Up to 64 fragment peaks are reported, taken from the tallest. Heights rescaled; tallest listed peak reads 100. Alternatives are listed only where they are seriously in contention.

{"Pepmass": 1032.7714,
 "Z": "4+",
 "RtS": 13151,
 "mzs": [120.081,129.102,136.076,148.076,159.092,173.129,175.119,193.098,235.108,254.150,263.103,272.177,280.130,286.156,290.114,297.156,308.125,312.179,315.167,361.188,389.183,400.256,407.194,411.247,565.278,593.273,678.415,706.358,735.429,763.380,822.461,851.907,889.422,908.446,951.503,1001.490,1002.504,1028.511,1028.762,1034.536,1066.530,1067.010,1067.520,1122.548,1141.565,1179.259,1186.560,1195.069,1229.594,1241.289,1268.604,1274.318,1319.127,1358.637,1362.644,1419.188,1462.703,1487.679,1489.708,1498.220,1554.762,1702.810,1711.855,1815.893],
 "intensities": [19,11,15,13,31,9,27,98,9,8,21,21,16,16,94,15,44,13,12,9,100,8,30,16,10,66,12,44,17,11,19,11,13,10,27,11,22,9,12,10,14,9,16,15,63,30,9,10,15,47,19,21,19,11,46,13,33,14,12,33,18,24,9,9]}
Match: [+57.0215]-YSVWIGGSILASLSTFQQMWISKEEYDESGPGIVHR, probability 0.75; else none of these, probability 0.25
Precursor neutral mass: 4127.056 Da
Fragment annotation: y1 175.119; y2 312.179; y3 411.247; y7 735.429; y8 822.461; y9 951.503; y10 1066.530; y11 1229.594; y12 1358.637; y13 1487.679; y15 1702.810; y15++ 851.907; y16 1815.893; y16++ 908.446; y17++ 1001.490; y18++ 1067.010; y20++ 1195.069; y21++ 1268.604; y22++ 1319.127; y23++ 1362.644; y24++ 1419.188; y25++ 1462.703; y26++ 1498.220; y27++ 1554.762; y30+++ 1122.548; y31++ 1711.855; y31+++ 1141.565; y32+++ 1179.259; y33+++ 1241.289; y34+++ 1274.318; b2 308.125; b3 407.194; b4 593.273; b5 706.358; b6 763.380; y20-NH3++ 1186.560; y26-NH3++ 1489.708; b2-H2O 290.114; b3-H2O 389.183; b8-H2O 889.422; b9-H2O 1002.504; a1 193.098; a2 280.130; a4 565.278; prec-NH3++++ 1028.511; int. VW 286.156; int. IGGS 315.167; Imm-F 120.081; Imm-Y 136.076; Imm-W 159.092; prec-NH3++++ iso1 1028.762; y18++ iso1 1067.520

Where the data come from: The sample originates from Bombyx mori. Recorded for this sample: extract: HILIC glycopeptide enrichment, trypsin in-solution digest. The proteins were cleaved with trypsin. The instrument was Q Exactive HF, and the fragmentation method was HCD.